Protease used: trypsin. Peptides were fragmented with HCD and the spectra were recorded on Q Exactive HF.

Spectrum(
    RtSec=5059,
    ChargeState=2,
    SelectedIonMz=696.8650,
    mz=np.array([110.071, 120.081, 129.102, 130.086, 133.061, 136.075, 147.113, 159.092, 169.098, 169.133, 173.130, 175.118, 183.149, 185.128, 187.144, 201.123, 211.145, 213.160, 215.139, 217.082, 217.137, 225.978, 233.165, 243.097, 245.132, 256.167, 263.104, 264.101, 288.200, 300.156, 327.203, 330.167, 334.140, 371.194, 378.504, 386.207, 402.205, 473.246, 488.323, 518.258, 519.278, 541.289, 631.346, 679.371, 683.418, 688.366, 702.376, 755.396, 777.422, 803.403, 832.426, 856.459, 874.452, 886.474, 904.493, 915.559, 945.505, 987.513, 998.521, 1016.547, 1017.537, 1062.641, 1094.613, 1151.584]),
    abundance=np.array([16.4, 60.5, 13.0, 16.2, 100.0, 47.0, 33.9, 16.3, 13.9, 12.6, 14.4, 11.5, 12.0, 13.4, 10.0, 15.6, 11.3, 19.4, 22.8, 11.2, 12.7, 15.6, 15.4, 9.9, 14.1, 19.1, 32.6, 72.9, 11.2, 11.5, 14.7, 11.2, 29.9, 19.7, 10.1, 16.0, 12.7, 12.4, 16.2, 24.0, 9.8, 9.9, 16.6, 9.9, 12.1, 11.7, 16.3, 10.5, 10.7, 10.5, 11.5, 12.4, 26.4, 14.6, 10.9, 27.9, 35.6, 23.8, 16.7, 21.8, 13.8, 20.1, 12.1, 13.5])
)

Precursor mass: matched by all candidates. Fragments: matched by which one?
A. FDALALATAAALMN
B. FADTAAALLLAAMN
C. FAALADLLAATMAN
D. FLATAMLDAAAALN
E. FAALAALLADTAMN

FDALALATAAALMN, labeled A. b and y ions matched to peaks: 10 for A, 4 for B, 2 for C, 1 for D and 2 for E.

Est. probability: 0.99
Annotation:
120.081 F immonium
133.061 y(1)
256.167 internal ALA
263.104 b(2)
264.101 y(2)
300.156 internal DAL
327.203 internal AAAL
334.140 b(3)
371.194 internal DALA
518.258 b(5)
631.346 b(6)
702.376 b(7)
856.459 b(9)-H2O
874.452 b(9)
945.505 b(10)
998.521 b(11)-H2O
1016.547 b(11)